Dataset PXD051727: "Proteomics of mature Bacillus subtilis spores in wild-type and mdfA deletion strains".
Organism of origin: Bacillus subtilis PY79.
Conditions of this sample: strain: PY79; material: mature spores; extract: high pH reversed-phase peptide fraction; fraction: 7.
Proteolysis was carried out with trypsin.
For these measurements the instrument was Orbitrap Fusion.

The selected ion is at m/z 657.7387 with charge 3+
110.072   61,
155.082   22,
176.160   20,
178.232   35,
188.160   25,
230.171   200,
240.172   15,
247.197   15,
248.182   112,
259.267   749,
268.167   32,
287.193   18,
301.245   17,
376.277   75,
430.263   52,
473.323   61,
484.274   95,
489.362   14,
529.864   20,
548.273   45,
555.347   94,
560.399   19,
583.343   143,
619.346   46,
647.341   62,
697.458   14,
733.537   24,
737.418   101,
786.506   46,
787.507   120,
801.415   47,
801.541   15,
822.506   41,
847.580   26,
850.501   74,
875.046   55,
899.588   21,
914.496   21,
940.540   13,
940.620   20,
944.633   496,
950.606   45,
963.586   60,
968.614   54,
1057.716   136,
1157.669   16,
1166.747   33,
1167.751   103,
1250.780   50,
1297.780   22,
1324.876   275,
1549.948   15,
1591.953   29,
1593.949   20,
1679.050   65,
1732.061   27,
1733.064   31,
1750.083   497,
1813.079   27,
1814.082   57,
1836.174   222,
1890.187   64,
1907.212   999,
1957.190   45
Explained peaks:
376.277,y1 +K[+229.1629]
733.537,y2 +K[+229.1629]
847.580,y3 +N
944.633,y4 +P
1057.716,y5 +L
1324.876,y8 +PGI
287.193,b1 +[+229.1629]-G
548.273,b3 +M[+15.9949]N
647.341,b4 +V
801.415,b6 +PG
914.496,b7 +I
484.274,b3-CH4SO
583.343,b4-CH4SO
737.418,b6-CH4SO
850.501,b7-CH4SO
963.586,b8-CH4SO
619.346,a4
268.167,int PGI
230.171,whole tag
Putative peptide: [+229.1629]-GM[+15.9949]NVPGILPNK[+229.1629]K[+229.1629]
P(correct): 99%
Modified residues: a TMT 6/10/11-plex tag on the N-terminus, oxidation on M2, a TMT 6/10/11-plex tag on K11 and a TMT 6/10/11-plex tag on K12 | Monoisotopic mass: 1970.1955 Da | Bonds covered: 9 of 11 | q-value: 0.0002 | Source protein: Spore coat protein I (cotI, O34656) | Position in protein: 95-106 | Species: Bacillus subtilis | Observed mass: 1970.194 Da | Order not fixed by the main ion series: M2-N3, P5-G6